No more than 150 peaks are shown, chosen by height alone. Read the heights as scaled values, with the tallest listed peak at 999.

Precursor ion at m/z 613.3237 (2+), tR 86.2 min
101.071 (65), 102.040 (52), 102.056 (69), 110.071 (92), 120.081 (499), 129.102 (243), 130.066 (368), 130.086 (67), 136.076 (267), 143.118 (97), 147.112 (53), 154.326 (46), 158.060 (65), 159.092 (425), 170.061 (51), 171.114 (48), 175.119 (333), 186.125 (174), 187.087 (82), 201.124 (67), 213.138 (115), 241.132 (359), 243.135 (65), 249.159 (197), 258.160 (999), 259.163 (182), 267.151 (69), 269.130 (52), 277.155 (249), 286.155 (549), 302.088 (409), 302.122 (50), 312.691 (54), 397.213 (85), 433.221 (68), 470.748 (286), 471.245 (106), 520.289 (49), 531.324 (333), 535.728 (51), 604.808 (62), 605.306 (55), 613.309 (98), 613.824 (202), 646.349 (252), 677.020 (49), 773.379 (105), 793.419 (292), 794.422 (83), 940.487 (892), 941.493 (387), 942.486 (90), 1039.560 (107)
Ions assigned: 120.081 Imm-F, 159.092 Imm-W, 175.119 y_1, 258.160 a_2, 259.163 a_2 isotope, 286.155 b_2, 397.213 y_6 2+, 433.221 b_3, 470.748 y_7 2+, 471.245 y_7 2+ isotope, 531.324 y_4, 604.808 p-NH3 2+, 605.306 p-NH3 2+ isotope, 646.349 y_5, 793.419 y_6, 794.422 y_6 isotope, 940.487 y_7, 941.493 y_7 isotope, 1039.560 y_8
Sequences that fit:
#1 WVFFDKLDR | 99%

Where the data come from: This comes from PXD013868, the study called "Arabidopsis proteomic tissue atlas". The specimen is from Arabidopsis thaliana. Experimental condition: strain: Columbia-0; genotype: wild type. For digestion, trypsin was used. The mass spectrometer used was Q Exactive HF, with HCD as the fragmentation method.